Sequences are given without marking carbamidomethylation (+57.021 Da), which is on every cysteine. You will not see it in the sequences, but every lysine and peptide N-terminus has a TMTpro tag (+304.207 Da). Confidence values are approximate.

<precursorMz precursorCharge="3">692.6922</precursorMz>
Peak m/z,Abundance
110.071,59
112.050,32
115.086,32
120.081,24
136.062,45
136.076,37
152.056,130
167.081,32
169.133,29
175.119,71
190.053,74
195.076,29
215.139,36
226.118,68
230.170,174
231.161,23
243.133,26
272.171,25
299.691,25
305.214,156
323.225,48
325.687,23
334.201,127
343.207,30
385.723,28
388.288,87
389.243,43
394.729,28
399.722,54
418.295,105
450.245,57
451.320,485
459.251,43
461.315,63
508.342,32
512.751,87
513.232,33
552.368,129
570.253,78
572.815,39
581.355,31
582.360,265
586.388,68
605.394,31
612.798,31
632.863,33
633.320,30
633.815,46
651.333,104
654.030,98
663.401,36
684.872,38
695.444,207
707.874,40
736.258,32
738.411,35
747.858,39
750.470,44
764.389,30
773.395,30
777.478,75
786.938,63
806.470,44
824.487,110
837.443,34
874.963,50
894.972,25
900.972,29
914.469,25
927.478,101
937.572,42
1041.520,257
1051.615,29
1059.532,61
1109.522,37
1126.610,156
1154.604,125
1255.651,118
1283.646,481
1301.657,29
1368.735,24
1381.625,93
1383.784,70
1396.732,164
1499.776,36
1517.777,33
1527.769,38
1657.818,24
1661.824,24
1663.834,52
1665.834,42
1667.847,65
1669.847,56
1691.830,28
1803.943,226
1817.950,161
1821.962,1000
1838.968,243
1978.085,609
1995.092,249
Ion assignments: 451.320 -> y1, 582.360 -> y2, 695.444 -> y3, 824.487 -> y4, 937.572 -> y5, 1051.615 -> y6, 461.315 -> b1, 231.161 -> b1^2, 299.691 -> b2^2, 513.232 -> b5^2, 570.253 -> b6^2, 1381.625 -> b8, 747.858 -> b9^2, 806.470 -> y4-18, 1517.777 -> y10-98, 334.201 -> b3-98^2, 399.722 -> b4-98^2, 927.478 -> b5-98, 1041.520 -> b6-98, 1154.604 -> b7-98, 1283.646 -> b8-98, 1396.732 -> b9-98, 1527.769 -> b10-98, 764.389 -> b10-98^2, 110.071 -> imm. H, 305.214 -> intact tag
Best candidate: RHS(+79.97)MENLELMK
Certainty: 0.99
Lower-ranked matches: none found
PTMs: phosphorylation on S3
Backbone bonds with an ion: 8 of 10
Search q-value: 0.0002
Observed mass: 2075.055 Da

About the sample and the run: The biological source of the sample is Mus musculus. Conditions of this sample: material: chondrocytes; extract: phosphopeptide enriched (Fe-NTA); fraction: 10. The protease here was trypsin. Instrument of acquisition: Orbitrap Fusion Lumos.